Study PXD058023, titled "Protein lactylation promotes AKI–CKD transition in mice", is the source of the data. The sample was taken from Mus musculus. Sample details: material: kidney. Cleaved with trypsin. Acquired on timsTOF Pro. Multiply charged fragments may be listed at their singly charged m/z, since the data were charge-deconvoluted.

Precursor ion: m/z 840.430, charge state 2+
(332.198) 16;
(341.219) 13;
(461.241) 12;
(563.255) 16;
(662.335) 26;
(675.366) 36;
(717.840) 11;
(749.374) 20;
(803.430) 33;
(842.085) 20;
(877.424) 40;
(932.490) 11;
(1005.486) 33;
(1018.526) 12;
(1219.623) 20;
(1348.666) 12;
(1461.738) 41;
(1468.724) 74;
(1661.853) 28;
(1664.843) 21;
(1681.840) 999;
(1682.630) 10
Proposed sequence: AFLEK[hydroxyisobutyryl]QQSGSELEK - fairly high
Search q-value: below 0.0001
Neutral mass: 1678.845 Da
Order taken from the database: A1-F2, G9-K14
Fragment ions:
y6 662.335
y7 749.374
y8 877.424
y9 1005.486
y10 1219.623
y11 1348.666
y12 1461.738
b3 332.198
b4 461.241
b5 675.366
b6 803.430
b8 1018.526